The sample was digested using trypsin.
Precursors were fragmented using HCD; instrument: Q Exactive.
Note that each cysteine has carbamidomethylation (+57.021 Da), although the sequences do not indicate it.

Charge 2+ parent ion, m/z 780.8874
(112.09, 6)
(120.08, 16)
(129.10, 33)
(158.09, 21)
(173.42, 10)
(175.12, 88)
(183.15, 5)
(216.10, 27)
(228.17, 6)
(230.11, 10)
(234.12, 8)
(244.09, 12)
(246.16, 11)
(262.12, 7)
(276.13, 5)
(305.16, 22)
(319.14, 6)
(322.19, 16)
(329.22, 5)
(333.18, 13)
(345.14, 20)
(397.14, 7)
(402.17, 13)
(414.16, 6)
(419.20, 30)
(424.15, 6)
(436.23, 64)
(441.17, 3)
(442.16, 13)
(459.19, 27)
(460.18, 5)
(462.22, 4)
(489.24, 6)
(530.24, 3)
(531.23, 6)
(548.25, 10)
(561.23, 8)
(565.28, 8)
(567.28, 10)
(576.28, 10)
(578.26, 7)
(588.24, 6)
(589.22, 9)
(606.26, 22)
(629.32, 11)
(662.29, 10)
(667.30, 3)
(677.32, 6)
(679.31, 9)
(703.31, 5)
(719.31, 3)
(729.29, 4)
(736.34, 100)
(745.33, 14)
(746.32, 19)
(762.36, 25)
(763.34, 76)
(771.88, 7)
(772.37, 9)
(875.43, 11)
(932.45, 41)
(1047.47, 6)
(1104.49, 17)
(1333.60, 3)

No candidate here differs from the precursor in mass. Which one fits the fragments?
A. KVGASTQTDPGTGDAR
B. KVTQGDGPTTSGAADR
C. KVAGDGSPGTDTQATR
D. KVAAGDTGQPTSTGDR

The answer is B. In terms of matched b and y ions, the counts are 6 for A, 14 for B, 4 for C and 4 for D.

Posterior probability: 99%
Assignments:
- 112.09: R-NH3 immonium
- 158.09: y1-NH3
- 175.12: y1
- 216.10: SGA internal
- 228.17: b2
- 329.22: b3
- 489.24: y5
- 565.28: b12 2+
- 576.28: y6
- 629.32: b6
- 667.30: y14 2+
- 677.32: y7
- 771.88: precursor-H2O 2+
- 772.37: precursor-NH3 2+
- 875.43: y9
- 932.45: y10
- 1047.47: y11
- 1104.49: y12
- 1333.60: y14